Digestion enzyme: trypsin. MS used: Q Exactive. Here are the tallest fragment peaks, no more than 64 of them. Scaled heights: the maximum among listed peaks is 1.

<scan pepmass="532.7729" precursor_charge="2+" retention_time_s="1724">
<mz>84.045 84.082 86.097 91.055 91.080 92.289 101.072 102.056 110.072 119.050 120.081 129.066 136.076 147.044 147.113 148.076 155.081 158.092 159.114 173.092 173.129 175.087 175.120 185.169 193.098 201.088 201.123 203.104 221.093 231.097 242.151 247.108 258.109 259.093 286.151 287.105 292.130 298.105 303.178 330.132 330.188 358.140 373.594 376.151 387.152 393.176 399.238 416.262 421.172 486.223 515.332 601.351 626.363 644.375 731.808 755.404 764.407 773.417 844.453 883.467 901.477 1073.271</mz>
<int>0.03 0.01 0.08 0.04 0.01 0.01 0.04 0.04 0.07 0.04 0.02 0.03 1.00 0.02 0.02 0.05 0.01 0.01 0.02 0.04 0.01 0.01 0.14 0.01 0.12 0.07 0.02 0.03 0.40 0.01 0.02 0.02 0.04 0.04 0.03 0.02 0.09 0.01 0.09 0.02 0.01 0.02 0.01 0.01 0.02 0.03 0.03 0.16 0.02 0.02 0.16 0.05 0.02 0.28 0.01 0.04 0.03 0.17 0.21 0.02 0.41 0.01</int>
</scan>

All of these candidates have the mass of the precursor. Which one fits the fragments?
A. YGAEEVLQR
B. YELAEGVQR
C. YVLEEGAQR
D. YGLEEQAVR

A
How many b and y ions match? 11 for A, 3 for B, 3 for C and 4 for D.

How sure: 0.99
Annotation: E-H2O immonium (84.045); L/I immonium (86.097); Q immonium (101.072); E immonium (102.056); int GA (129.066); Y immonium (136.076); y1-NH3 (158.092); int AE-CO (173.092); y1 (175.120); a2 (193.098); int AE (201.088); b2 (221.093); int EE-CO (231.097); int LQ (242.151); int GAE (258.109); int EE (259.093); y2-NH3 (286.151); b3 (292.130); y2 (303.178); int AEE (330.132); int GAEE (387.152); a4 (393.176); y3-NH3 (399.238); y3 (416.262); b4 (421.172); y4 (515.332); y5-H2O (626.363); y5 (644.375); y6-H2O (755.404); y6 (773.417); y7 (844.453); y8-H2O (883.467); y8 (901.477)